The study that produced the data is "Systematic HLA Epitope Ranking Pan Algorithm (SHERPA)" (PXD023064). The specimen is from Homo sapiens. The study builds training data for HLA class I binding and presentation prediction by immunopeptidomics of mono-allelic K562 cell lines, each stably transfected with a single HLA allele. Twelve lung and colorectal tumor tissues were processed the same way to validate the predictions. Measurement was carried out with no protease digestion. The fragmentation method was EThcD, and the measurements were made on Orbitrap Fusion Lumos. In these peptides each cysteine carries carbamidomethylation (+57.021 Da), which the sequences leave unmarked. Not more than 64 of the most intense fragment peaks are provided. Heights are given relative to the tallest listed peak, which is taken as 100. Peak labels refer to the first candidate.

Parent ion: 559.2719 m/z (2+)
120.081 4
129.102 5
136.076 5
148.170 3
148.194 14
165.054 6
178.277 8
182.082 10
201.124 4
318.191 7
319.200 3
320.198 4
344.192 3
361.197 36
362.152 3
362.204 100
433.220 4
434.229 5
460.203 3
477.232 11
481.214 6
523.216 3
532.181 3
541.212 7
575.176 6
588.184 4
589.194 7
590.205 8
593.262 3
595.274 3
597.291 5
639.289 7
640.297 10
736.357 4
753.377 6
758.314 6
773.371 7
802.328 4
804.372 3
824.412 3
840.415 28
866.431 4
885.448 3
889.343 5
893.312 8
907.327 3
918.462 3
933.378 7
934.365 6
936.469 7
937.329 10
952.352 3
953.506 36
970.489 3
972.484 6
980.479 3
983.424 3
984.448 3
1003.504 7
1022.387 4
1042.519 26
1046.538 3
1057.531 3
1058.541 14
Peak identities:
y1 +Y 182.082
y6 773.371
z7 885.448
z8 +S 972.484
b4 460.203
b6 +YL 736.357
b8 +SL 936.469
c3 +ESK 362.204
c4 +D 477.232
c5 +Y 640.297
c6 +L 753.377
c7 +S 840.415
c8 +L 953.506
y8-H2O 970.489
b8-H2O 918.462
c3-H 361.197
c5-H 639.289
LS internal 201.124
Imm-Y 136.076
Match: ESKDYLSLY
Probability: 0.99
Chemical formula: C51H76N10O18 | Mass error: -4.2 ppm | Bonds covered: 8 of 8 | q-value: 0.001 | Precursor neutral mass: 1116.529 Da